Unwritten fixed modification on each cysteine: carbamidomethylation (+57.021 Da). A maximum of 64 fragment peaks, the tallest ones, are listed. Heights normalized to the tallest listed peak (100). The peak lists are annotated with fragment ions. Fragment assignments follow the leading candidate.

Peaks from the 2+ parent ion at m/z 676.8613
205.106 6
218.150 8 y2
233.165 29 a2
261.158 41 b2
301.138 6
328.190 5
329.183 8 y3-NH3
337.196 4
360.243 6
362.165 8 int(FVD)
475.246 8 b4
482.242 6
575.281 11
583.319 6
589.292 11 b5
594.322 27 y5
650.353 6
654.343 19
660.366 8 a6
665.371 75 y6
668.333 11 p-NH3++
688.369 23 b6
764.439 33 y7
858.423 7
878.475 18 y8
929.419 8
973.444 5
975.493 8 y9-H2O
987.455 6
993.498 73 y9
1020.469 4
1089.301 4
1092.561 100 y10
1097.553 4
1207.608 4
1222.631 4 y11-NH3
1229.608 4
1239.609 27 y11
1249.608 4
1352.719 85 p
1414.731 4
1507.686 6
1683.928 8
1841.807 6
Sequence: IFVDNVATFQAK, 99%
Modified residues: none; Elemental formula: C63H97N15O18; Precursor mass error: -4.1 ppm; Intensity explained: 80%; Bond coverage: 8 of 11; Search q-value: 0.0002; Observed mass: 1351.708 Da

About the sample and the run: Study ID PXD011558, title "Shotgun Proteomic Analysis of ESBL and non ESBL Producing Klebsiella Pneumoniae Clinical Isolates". Derived from Klebsiella pneumoniae subsp. pneumoniae KP5-1. The peptides come from proteins digested with trypsin. The measurements were made on TripleTOF 5600.